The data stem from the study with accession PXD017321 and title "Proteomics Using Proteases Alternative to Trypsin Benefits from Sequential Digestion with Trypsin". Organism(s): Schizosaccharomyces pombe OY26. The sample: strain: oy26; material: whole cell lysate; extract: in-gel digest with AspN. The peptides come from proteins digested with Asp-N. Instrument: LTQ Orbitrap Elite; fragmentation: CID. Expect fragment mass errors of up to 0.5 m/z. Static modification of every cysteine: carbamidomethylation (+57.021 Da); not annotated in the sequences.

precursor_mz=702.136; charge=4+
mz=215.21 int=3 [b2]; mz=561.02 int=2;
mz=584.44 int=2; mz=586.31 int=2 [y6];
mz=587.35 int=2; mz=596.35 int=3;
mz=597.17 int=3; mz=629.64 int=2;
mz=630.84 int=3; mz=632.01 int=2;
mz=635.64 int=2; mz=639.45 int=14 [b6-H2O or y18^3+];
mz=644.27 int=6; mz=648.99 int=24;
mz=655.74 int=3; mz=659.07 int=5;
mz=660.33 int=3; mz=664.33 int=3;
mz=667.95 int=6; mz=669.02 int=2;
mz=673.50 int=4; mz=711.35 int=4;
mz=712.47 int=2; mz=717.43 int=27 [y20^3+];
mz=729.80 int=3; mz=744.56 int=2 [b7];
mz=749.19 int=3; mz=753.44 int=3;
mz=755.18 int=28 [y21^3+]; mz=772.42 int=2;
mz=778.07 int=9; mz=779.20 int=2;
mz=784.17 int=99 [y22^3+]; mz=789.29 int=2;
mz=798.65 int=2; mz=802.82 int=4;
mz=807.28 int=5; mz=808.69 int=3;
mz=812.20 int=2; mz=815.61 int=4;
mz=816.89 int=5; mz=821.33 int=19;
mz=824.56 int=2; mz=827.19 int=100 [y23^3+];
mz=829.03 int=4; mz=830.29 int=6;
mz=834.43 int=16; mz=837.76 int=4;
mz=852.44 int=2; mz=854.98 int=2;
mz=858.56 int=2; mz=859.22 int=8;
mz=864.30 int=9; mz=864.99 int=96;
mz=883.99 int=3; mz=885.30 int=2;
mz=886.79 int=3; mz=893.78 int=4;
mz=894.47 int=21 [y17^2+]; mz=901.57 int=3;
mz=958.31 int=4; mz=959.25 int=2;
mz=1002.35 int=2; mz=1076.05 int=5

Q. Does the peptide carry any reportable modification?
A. No.

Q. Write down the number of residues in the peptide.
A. It contains 26 residues.

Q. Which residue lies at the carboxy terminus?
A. Residue: lysine (K).

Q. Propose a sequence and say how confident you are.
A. {"DVIESISFKGPSQTIKTHHNVGGLLK": "firm, 99%"}